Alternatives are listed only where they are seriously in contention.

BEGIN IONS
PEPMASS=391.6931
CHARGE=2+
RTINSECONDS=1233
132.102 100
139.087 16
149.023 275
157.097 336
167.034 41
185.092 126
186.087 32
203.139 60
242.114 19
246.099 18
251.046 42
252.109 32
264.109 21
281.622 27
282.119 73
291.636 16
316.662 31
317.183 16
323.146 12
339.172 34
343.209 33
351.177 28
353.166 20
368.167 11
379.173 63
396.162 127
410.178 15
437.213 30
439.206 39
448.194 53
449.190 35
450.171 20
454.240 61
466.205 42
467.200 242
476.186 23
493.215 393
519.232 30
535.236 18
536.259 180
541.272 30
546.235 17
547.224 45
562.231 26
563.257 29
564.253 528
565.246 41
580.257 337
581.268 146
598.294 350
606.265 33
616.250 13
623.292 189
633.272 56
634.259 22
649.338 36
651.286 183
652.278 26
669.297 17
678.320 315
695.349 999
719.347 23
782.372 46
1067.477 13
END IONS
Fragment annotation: 132.102 -> y1; 157.097 -> a2; 185.092 -> b2; 186.087 -> int. NA; 203.139 -> y2; 242.114 -> b3; 252.109 -> int. HN; 264.109 -> int. GSH-H2O; 281.622 -> b6-H2O²⁺; 282.119 -> int. GSH; 317.183 -> y3; 323.146 -> int. HNA; 339.172 -> y7-H2O²⁺; 379.173 -> int. PGSH; 396.162 -> int. GSHN; 410.178 -> int. SHNA; 437.213 -> y4-NH3; 448.194 -> b5-H2O; 454.240 -> y4; 466.205 -> b5; 493.215 -> int. PGSHN; 541.272 -> y5; 562.231 -> b6-H2O; 564.253 -> int. PGSHNA; 581.268 -> y6-NH3; 598.294 -> y6; 623.292 -> a7; 633.272 -> b7-H2O; 634.259 -> b7-NH3; 651.286 -> b7; 678.320 -> y7-NH3; 695.349 -> y7
Shortlist:
- SPGSHNAL, 99%
Theoretical neutral mass: 781.3719 Da
Precursor error: -0.3 ppm
Intensity explained: 72%
Bond coverage: 7 of 7
Protein: WD repeat-containing protein 7 (WDR7, Q9Y4E6)
Taxon: Homo sapiens

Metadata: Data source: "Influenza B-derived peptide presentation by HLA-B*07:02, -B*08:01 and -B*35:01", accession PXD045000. The sample comes from Homo sapiens. Recorded for this sample: strain: C1R.B*07:02; material: B-lymphoblastoid cells; genotype: transfected with HLA-B*07:02; treatment: uninfected; extract: HLA class I peptides immunopurified with W6/32 antibody; fraction: pool 6. No protease was added before measurement. Instrument for these spectra: Q Exactive.